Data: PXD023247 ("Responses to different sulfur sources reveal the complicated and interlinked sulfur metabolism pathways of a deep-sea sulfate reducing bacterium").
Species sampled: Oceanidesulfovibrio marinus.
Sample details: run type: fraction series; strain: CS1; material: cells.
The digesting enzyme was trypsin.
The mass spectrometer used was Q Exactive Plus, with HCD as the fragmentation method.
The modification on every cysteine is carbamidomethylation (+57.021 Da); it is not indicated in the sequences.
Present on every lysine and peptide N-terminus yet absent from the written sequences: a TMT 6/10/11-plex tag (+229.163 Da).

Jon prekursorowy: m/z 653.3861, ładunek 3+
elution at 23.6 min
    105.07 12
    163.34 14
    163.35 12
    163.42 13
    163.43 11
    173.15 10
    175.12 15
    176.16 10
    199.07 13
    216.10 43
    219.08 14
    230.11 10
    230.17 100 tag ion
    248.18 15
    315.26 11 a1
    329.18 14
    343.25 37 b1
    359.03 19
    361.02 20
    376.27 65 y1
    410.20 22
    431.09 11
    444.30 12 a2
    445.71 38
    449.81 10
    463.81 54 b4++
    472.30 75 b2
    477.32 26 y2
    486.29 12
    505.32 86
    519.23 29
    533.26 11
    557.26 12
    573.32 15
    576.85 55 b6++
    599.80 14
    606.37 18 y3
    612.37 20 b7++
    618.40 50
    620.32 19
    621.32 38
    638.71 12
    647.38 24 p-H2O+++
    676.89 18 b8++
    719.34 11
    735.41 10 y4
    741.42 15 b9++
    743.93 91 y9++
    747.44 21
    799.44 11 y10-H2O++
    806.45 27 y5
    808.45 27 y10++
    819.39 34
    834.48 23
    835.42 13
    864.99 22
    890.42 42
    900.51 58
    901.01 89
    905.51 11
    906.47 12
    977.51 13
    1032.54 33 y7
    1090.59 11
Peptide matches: {"LEPKPEAEETK": "99%"}
Modified residues: only the fixed ones
Calculated mass: 1957.1340 Da
Share of listed intensity explained: 42%
Cleavages seen: 8 of 10
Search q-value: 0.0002
Precursor neutral mass: 1957.136 Da
Order not shown by the fragments: P3-K4, P5-E6